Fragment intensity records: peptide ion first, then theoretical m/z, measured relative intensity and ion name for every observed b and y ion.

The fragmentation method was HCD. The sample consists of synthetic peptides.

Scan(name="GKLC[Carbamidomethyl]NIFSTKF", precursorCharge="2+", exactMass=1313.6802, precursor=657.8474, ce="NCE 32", moz=np.array([186.124,166.086,294.181,629.329,629.337,1129.571,1016.487,299.208,482.261,1021.514,686.365,833.434,573.281,920.466,856.456,742.413,459.238,395.229]), intensity=np.array([10000,9038,7183,5669,5669,5654,4985,3879,3672,3406,3088,3010,2444,2406,2014,1753,1689,1494]), annotation=["b_2","y_1","y_2","y_5","y_10++","y_9","y_8","b_3","y_4","b_9","b_6","b_7","b_5","b_8","y_7","y_6","b_4","y_3"])

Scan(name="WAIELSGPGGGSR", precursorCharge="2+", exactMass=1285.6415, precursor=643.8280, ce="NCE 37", moz=np.array([674.322,258.124,916.448,787.406,587.290,1029.532,530.268,1100.569,371.208,500.250,175.119,376.194,433.215,265.638,294.148,319.172,262.151,613.334,394.206,757.388,337.664]), intensity=np.array([10000,9775,6924,6577,5352,4277,2861,2234,1588,1022,832,453,367,308,246,240,153,140,105,47,41]), annotation=["y_8","b_2","y_10","y_9","y_7","y_11","y_6","y_12","b_3","b_4","y_1","y_4","y_5","y_6++","y_7++","y_3","y_2","b_5","y_9++","b_7","y_8++"])

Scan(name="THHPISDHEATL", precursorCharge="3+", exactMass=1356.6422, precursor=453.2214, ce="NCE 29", moz=np.array([376.173,239.114,527.739,132.102,563.257,463.217,233.150,788.369,613.781,772.347,343.161,293.658,394.688,491.746,188.590,586.310,560.275]), intensity=np.array([10000,6421,5527,4636,4404,3728,3157,1298,1141,1125,546,492,454,370,362,327,251]), annotation=["b_3","b_2","b_9++","y_1","b_10++","b_8++","y_2","b_7","b_11++","y_7","y_6++","b_5++","b_7++","y_9++","b_3++","b_5","y_10++"])

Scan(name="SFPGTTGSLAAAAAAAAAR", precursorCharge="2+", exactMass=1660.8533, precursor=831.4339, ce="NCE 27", moz=np.array([714.384,814.453,743.416,1071.591,672.379,1172.638,927.537,601.342,1014.569,530.305,459.267,1330.707,388.230,235.108,317.193,1427.760,175.119,490.230,848.415,1273.686,919.452,591.277,735.331,246.156,990.489,648.299,389.182,1061.526,1132.563]), intensity=np.array([10000,1514,1130,848,761,607,537,518,384,335,264,226,182,160,140,130,125,123,122,119,97,87,83,77,73,62,58,32,30]), annotation=["y_17++","y_10","y_9","y_13","y_8","y_14","y_11","y_7","y_12","y_6","y_5","y_16","y_4","b_2","y_3","y_17","y_1","b_5","b_9","y_15","b_10","b_6","b_8","y_2","b_11","b_7","b_4","b_12","b_13"])

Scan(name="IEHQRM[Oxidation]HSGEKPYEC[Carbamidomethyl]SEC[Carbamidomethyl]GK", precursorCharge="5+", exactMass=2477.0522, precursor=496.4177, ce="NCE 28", moz=np.array([493.208,364.165,580.240,633.614,662.625,204.134,740.270,474.727,243.134,537.256,722.298,611.275,370.639,345.831,700.296,675.323,147.113,380.193,182.586,290.623,705.639,518.243,869.313,657.610,316.820,364.838,1129.429,482.902]), intensity=np.array([10000,9087,6665,2656,2104,1820,1652,1625,1193,1147,909,829,828,800,793,737,696,632,609,549,529,433,400,385,374,334,305,295]), annotation=["y_4","y_3","y_5","b_15+++","b_16+++","y_2","y_6","b_7++","b_2","b_13+++","y_12++","b_10++","y_6++","b_8+++","y_17+++","b_11++","y_1","b_3","y_3++","y_5++","b_17+++","b_8++","y_7","y_16+++","b_7+++","b_9+++","y_9","b_12+++"])

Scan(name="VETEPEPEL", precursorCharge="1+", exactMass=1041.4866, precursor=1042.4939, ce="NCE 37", moz=np.array([358.197,229.118,330.166,261.145,584.293,487.240,459.209,556.261,685.304,132.102]), intensity=np.array([10000,3574,1298,1086,322,164,163,137,90,77]), annotation=["y_3","b_2","b_3","y_2","y_5","y_4","b_4","b_5","b_6","y_1"])

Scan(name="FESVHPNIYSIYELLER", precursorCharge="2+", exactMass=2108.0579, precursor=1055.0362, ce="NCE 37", moz=np.array([1509.795,277.118,364.150,175.119,1185.615,530.330,600.278,1022.552,1412.742,1298.699,822.436,935.520,1646.854,659.372,304.162,417.246,981.502,811.373,823.930,924.457,1087.521,1287.637,1174.553,1579.743,697.330,755.401]), intensity=np.array([10000,3650,3259,2759,2184,2142,1908,1580,1365,1230,1073,593,563,439,401,323,303,251,202,151,147,141,125,123,98,93]), annotation=["y_12","b_2","b_3","y_1","y_9","y_4","b_5","y_8","y_11","y_10","y_6","y_7","y_13","y_5","y_2","y_3","y_16++","b_7","y_13++","b_8","b_9","b_11","b_10","b_13","b_6","y_12++"])

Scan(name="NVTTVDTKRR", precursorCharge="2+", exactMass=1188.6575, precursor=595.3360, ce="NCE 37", moz=np.array([175.119,214.119,560.363,488.780,976.553,1015.553,875.506,538.315,675.390,315.166,438.257,338.198,774.458,387.733,459.315,331.220]), intensity=np.array([10000,5049,4307,4114,2595,2522,1769,1595,1538,1277,1080,866,743,599,367,334]), annotation=["y_1","b_2","y_4","y_8++","y_8","b_9","y_7","y_9++","y_5","b_3","y_7++","y_5++","y_6","y_6++","y_3","y_2"])

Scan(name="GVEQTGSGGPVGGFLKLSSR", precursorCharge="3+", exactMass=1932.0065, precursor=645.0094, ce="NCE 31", moz=np.array([709.891,760.415,637.864,681.380,157.097,964.557,609.354,580.843,824.444,482.782,888.966,175.119,286.140,879.955,462.267,736.381,414.198,590.362,907.536,349.183,703.446,515.246,454.272]), intensity=np.array([10000,9941,5112,3088,2896,2339,2336,2037,1624,1604,1554,1182,1119,1036,909,692,681,674,649,636,578,539,466]), annotation=["y_15++","y_16++","y_13++","y_14++","b_2","y_9","y_12++","y_11++","y_17++","y_9++","y_18++","y_1","b_3","b_19++","y_4","b_16++","b_4","y_5","y_8","y_3","y_6","b_5","y_8++"])

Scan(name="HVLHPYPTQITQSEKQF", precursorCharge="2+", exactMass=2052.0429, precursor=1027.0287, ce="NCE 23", moz=np.array([944.489,880.460,487.278,1566.780,908.965,747.394,350.219,816.412,1306.664,867.421,638.314,422.240,237.135,1186.637,958.499,1703.839,1631.818,766.373,852.423,1415.743]), intensity=np.array([10000,8271,5571,3892,3745,2205,1799,1681,1494,1475,1405,1389,1373,1234,1011,786,757,648,588,499]), annotation=["b_16++","b_15++","b_4","y_13","y_15++","b_6","b_3","b_14++","y_11","y_7","y_5","y_3","b_2","b_10","y_16++","y_14","b_14","y_6","y_14++","b_12"])

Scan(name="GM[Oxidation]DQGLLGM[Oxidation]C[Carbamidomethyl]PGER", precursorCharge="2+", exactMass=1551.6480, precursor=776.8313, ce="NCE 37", moz=np.array([822.323,458.236,935.396,935.407,618.255,618.266,205.064,175.119,320.091,1105.513,765.302,1048.491,361.183,448.150,505.171,1233.571,1348.598,304.162]), intensity=np.array([10000,9780,6694,6694,5776,5776,5439,4009,3772,3206,1355,1238,1006,631,559,534,529,400]), annotation=["y_7","y_4","b_9","y_8","b_6","y_5","b_2","y_1","b_3","y_10","y_6","y_9","y_3","b_4","b_5","y_11","y_12","y_2"])